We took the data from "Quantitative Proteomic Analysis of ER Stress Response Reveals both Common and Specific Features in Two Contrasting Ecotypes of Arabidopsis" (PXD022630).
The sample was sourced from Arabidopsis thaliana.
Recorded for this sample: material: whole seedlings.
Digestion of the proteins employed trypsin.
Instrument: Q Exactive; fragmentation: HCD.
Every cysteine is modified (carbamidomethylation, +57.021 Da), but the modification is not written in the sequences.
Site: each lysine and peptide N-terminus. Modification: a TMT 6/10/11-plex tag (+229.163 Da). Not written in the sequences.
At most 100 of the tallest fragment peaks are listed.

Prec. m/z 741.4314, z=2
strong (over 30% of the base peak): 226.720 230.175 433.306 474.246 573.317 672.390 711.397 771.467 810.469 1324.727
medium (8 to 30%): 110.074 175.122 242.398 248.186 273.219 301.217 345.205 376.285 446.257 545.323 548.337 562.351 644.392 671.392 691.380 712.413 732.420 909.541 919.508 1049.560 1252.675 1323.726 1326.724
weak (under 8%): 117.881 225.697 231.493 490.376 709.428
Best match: DEVVVYDGK [99%]
Formula: C61[13C]8H110N12[15N]2O21; Error: +20.5 ppm; Bonds covered: 8 of 8
Fragment assignments: 376.285 = y1, 433.306 = y2, 548.337 = y3, 711.397 = y4, 810.469 = y5, 909.541 = y6, 345.205 = b1, 474.246 = b2, 573.317 = b3, 672.390 = b4, 771.467 = b5, 1049.560 = b7, 446.257 = a2, 545.323 = a3, 644.392 = a4, 732.420 = parent-H2O++, 230.175 = cleaved tag, 712.413 = y4 isotope